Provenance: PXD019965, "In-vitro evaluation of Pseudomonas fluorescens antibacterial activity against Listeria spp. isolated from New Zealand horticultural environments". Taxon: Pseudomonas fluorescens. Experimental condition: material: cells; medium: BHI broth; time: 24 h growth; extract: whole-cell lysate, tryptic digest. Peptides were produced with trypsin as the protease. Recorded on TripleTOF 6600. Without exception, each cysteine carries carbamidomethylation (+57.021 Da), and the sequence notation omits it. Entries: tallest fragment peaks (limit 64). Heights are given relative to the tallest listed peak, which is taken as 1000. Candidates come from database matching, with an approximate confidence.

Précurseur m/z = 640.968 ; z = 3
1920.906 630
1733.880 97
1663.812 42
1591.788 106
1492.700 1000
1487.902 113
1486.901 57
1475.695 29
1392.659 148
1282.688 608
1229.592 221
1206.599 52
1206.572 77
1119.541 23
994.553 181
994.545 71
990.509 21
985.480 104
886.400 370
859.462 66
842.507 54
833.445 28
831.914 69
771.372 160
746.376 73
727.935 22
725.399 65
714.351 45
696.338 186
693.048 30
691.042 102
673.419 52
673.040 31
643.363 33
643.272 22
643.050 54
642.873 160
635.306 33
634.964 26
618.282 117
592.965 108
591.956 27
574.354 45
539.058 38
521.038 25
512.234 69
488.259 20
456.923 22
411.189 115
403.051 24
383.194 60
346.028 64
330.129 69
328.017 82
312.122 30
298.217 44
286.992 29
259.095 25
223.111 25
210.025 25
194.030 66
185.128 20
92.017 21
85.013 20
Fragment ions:
ion	m/z
y13	1492.700
parent	1920.906
y12++	696.338
y5	618.282
b4-H2O	411.189
y14	1591.788
y10	1206.572
y6	746.376
y15++	831.914
b3	330.129
b5-H2O	512.234
y7	859.462
parent-NH3+++	635.306
b3-H2O	312.122
y13-NH3	1475.695
parent-H2O+++	634.964
b2	259.095
y9	1119.541
y8	990.509
Candidate peptides:
1. EEAVTGQSEMLKAEENR, 0.99
Mods: none; Calculated mass: 1919.8895 Da; Backbone bonds with an ion: 10 of 16; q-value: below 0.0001; Protein: Small ribosomal subunit protein bS6 (rpsF, C3KE67); Stretches of unproven order: G6-Q7, A13-R17